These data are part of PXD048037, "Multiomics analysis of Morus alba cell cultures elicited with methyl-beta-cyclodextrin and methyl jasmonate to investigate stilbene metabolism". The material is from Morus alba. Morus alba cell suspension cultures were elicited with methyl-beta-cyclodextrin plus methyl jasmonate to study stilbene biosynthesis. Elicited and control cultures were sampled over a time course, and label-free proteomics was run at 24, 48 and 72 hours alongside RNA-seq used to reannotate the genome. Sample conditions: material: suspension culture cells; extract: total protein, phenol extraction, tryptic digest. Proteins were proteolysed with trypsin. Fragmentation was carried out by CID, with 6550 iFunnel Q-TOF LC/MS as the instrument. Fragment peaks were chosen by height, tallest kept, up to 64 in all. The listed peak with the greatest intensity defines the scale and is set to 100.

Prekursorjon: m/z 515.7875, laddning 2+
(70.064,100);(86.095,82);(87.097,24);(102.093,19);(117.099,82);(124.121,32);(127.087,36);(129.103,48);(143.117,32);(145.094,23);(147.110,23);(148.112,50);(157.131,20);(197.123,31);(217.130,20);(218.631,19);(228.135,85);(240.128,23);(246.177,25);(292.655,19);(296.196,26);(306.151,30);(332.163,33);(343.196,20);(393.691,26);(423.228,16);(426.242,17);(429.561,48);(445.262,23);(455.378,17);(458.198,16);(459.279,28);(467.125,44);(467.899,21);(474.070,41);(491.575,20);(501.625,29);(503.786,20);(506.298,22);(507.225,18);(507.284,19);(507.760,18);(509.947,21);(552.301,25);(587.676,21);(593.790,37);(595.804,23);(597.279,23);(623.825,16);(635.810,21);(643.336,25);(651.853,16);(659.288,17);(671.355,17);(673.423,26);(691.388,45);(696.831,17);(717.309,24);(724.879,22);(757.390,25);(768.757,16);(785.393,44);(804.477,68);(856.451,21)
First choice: unidentified
Observed mass: 1029.560 Da